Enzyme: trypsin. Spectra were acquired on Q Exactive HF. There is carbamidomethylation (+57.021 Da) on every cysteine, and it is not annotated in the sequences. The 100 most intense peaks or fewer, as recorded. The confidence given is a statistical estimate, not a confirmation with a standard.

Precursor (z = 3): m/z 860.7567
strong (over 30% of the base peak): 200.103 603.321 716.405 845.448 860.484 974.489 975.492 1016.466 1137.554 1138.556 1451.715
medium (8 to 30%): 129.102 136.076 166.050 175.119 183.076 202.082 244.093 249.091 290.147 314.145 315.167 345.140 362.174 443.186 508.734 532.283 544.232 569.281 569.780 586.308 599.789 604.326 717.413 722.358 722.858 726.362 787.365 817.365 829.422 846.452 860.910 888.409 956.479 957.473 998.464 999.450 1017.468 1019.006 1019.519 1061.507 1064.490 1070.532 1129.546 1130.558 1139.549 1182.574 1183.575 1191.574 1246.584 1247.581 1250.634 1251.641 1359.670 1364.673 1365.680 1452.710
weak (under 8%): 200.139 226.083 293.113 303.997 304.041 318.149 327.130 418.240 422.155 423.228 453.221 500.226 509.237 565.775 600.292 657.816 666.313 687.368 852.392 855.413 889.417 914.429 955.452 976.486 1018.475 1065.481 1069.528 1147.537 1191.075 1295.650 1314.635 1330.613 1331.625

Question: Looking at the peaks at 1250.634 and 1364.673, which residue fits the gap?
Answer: The observed gap, 114.039, agrees with the residue mass of asparagine (N), 114.043.

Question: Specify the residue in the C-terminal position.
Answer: Arginine, i.e. R.

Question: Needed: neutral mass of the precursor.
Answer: 2579.248 Da = 3 × (m/z − 1.00728).

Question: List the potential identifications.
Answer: AQNETKDTQISNLYEEIANKDR
Confidence: firm, 99%

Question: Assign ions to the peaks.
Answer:
| m/z | ion |
|---|---|
| 175.12 | y1 +R |
| 290.15 | y2 +D |
| 418.24 | y3 +K |
| 532.28 | y4 +N |
| 603.32 | y5 +A |
| 716.41 | y6 +I |
| 845.45 | y7 +E |
| 423.23 | y7^2 |
| 974.49 | y8 +E |
| 1137.55 | y9 +Y |
| 569.28 | y9^2 |
| 1250.63 | y10 +L |
| 1364.67 | y11 +N |
| 1451.72 | y12 +S |
| 726.36 | y12^2 |
| 1019.01 | y17^2 |
| 1069.53 | y18^2 +T |
| 1191.08 | y20^2 +NE |
| 200.10 | b2 +AQ |
| 314.15 | b3 +N |
| 443.19 | b4 +E |
| 544.23 | b5 +T |
| 787.37 | b7 +KD |
| 888.41 | b8 +T |
| 1016.47 | b9 +Q |
| 508.73 | b9^2 |
| 1129.55 | b10 +I |
| 1330.61 | b12 +SN |
| 722.36 | b13^2 +L |
| 956.48 | y8-H2O |
| 957.47 | y8-NH3 |
| 1182.57 | y20-NH3^2 |
| 1246.58 | y21-NH3^2 |
| 183.08 | b2-NH3 |
| 998.46 | b9-H2O |
| 999.45 | b9-NH3 |
| 500.23 | b9-NH3^2 |
| 599.79 | b11-H2O^2 |
| 202.08 | internal-SN |
| 226.08 | internal-NE-H2O |
| 244.09 | internal-NE |
| 293.11 | internal-YE |
| 315.17 | internal-ISN |
| 327.13 | internal-NET-H2O |
| 345.14 | internal-NET |
| 422.16 | internal-YEE |
| 136.08 | immonium Y |
| 509.24 | b9^2 iso1 |
| 569.78 | y9^2 iso1 |
| 600.29 | b11-H2O^2 iso1 |
| 604.33 | y5 iso1 |
| 717.41 | y6 iso1 |
| 722.86 | b13^2 iso1 |
| 846.45 | y7 iso1 |
| 889.42 | b8 iso1 |
| 975.49 | y8 iso1 |
| 1017.47 | b9 iso1 |
| 1018.48 | b9 iso2 |
| 1130.56 | b10 iso1 |
| 1138.56 | y9 iso1 |
| 1191.57 | y20^2 iso1 |
| 1251.64 | y10 iso1 |
| 1331.63 | b12 iso1 |
| 1365.68 | y11 iso1 |
| 1452.71 | y12 iso1 |

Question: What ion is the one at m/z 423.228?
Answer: m/z 423.228: y7^2, the last 7 residues (EIANKDR), charge 2+.

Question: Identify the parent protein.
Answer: DUF904 domain-containing protein (HCBAA847_0526, A0AAI8MLH7), residues 38 to 59.

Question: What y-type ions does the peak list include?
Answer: y1, y2, y3, y4, y5, y6, y7, y8, y9, y10, y11, y12, y17, y18 and y20.